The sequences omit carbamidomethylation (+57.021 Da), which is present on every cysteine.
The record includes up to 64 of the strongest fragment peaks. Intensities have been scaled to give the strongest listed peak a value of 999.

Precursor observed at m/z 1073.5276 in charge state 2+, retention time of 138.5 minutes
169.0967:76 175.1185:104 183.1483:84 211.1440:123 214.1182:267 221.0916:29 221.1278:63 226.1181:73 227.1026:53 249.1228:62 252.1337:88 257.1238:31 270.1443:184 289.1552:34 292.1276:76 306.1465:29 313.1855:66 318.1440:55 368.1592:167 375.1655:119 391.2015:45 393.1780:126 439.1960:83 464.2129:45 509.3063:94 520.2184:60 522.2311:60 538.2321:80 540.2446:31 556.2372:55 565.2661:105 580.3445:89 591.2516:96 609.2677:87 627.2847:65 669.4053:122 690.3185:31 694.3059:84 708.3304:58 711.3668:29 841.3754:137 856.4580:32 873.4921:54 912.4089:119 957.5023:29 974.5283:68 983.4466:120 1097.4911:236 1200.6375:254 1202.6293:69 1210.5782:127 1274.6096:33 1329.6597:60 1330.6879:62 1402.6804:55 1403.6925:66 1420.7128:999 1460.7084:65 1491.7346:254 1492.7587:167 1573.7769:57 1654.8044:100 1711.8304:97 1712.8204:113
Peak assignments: y3 = 393.18, y4 = 464.21, y5 = 565.27, y6 = 694.31, y7 = 841.38, y8 = 912.41, y9 = 983.45, y10 = 1097.49, y11 = 1210.58, y13 = 1420.71, y14 = 1491.73, y15 = 1654.80, y16 = 1711.83, y3-H2O = 375.17, y10-H2O^2 = 540.24, y13-H2O = 1402.68, y13-NH3 = 1403.69, b2-H2O = 169.10, b3-H2O = 270.14, b7-H2O = 708.33, int. PL-CO = 183.15, int. PL = 211.14, int. GY = 221.09, int. TF-CO = 221.13, int. TF = 249.12, int. NAA = 257.12, int. GYA = 292.13, int. TFG = 306.15, int. FGY = 368.16, int. FGYA = 439.20, int. PLINA = 509.31, int. PLINAA = 580.34, y16 13C = 1712.82
Ranked matches:
#1 VSTFGYAPLINAAFETAMDK (almost certain)
Modified residues: none
Elemental formula: C98H148N22O30S
Theoretical neutral mass: 2145.0452 Da
Share of listed intensity explained: 63%
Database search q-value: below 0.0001
Species: Ruegeria pomeroyi
Measured neutral mass: 2145.041 Da

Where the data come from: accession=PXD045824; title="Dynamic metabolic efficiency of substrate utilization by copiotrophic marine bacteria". The study covers Alteromonas macleodii and Ruegeria pomeroyi DSS-3. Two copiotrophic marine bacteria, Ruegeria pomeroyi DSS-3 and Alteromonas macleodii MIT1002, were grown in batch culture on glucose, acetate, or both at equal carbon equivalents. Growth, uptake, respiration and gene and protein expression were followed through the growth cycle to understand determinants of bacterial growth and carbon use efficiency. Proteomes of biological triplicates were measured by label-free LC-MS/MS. Sample details: strain: DSS-3; material: cells; medium: glucose + acetate. Digestion of the proteins employed trypsin. The instrument used was Orbitrap Fusion.